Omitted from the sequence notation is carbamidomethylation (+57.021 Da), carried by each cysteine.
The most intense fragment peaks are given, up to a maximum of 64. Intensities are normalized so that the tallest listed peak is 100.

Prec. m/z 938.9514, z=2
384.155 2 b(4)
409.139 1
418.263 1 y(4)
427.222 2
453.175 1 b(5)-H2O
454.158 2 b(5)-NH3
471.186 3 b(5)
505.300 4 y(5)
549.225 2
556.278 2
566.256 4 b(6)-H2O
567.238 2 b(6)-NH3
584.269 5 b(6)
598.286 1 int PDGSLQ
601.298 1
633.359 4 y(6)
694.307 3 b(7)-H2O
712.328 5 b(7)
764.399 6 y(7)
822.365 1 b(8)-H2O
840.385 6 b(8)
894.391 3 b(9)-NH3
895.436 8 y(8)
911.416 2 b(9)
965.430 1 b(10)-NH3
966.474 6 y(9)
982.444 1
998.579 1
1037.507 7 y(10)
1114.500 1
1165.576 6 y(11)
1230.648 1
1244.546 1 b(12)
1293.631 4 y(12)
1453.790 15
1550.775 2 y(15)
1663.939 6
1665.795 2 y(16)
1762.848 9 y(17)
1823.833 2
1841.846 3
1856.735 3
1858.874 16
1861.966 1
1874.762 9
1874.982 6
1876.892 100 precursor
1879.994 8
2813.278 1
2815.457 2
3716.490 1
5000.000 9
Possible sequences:
#1 NPDGSLQQAAMMQSALSK: confident
PTMs: none; Chemical formula: C76H129N23O28S2; Theoretical neutral mass: 1875.8819 Da; Precursor mass error: +3.4 ppm; Matched intensity: 67%; Backbone bonds with an ion: 14 of 17; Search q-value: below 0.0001; Measured neutral mass: 1875.888 Da

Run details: organism=Adineta vaga. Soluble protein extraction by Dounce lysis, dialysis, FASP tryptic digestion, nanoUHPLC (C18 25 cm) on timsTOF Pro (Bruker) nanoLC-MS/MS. Conditions of this sample: material: whole animal soluble protein extract. Digestion: trypsin. What were the spectra measured on? timsTOF Pro.